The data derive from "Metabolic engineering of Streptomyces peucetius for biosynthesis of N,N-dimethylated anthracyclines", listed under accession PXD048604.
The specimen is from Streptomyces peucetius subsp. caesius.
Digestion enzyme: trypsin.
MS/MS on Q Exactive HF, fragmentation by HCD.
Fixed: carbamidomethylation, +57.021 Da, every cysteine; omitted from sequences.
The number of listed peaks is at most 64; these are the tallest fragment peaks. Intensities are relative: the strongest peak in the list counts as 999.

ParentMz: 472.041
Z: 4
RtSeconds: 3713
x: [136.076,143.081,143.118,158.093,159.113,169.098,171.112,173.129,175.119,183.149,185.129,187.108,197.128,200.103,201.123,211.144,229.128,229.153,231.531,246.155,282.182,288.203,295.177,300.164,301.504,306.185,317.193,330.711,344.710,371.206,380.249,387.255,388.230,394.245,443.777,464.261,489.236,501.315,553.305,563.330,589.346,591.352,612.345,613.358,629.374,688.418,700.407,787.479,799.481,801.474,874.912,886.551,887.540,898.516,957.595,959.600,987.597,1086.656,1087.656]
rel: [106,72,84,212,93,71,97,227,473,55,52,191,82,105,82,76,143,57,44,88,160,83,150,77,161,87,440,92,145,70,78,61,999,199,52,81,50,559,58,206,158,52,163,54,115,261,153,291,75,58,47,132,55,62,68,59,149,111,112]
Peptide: VSIPLIHQVVVAQLAAAR
Estimated confidence: 99%
Also possible: none
Modified residues: none
Molecular formula: C86H149N25O22
Share of listed intensity explained: 70%
Cleavages seen: 11 of 17
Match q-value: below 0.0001
From protein: Large ribosomal subunit protein uL4 (rplD, A0ABY6IA68)
Protein's organism: Streptomyces peucetius
Measured neutral mass: 1884.135 Da
Order not fixed by the main ion series: V1-S2, I3-L5, I6-V9
Fragment matches: internal AA (143.081), internal VA-CO (143.118), y1-NH3 (158.093), a2 (159.113), b2-H2O (169.098), internal VA (171.112), internal SI-CO (173.129), y1 (175.119), internal IP-CO (183.149), internal LA (185.129), b2 (187.108), internal AQ (200.103), internal SI (201.123), internal IP (211.144), y2-NH3 (229.128), y2 (246.155), b3-H2O (282.182), y3-NH3 (300.164), y3 (317.193), y4-NH3 (371.206), y4 (388.230), internal HQVV (464.261), y5 (501.315), internal PLIHQ (589.346), y6-NH3 (612.345), y6 (629.374), y13^2+ (688.418), y7 (700.407), y8 (799.481), a9 (959.600), b9 (987.597), b10 (1086.656), b10 iso1 (1087.656)